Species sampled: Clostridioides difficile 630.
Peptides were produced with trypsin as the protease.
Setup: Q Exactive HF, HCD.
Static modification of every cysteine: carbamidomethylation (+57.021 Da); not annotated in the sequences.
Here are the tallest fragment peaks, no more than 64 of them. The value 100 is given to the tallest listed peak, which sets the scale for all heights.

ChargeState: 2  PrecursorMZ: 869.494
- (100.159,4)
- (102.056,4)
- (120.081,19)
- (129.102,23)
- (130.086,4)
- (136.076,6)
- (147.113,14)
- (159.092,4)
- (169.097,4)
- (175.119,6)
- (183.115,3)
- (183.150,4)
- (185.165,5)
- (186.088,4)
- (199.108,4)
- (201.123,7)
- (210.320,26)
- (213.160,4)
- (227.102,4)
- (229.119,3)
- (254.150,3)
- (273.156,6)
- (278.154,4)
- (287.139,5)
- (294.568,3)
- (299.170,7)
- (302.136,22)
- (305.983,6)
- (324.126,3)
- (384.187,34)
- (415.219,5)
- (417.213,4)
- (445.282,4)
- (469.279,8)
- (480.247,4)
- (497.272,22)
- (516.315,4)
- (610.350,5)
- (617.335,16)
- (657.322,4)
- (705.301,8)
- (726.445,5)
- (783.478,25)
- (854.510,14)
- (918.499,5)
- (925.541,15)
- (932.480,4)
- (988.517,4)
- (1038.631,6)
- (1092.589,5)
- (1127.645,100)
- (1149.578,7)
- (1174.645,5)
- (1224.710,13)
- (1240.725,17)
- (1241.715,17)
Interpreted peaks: 147.11 = y_1 +K; 445.28 = y_4 +ANL; 516.32 = y_5 +A; 726.45 = y_7 +PL; 783.48 = y_8 +G; 854.51 = y_9 +A; 925.54 = y_10 +A; 1038.63 = y_11 +L; 1224.71 = y_13 +DA; 302.14 = b_3 +SDV; 415.22 = b_4 +L; 129.10 = y_1-H2O; 130.09 = y_1-NH3; 299.17 = int ANL
What it could be:
* SDVLVDALAAGPLAANLK - 99%
Mods: none
Elemental formula: C77H132N20O25
Explained intensity: 28%
Bonds covered: 11 of 17
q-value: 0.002
Measured neutral mass: 1736.973 Da
Order not shown by the fragments: S1-V3, D6-A7, P12-L13, A15-L17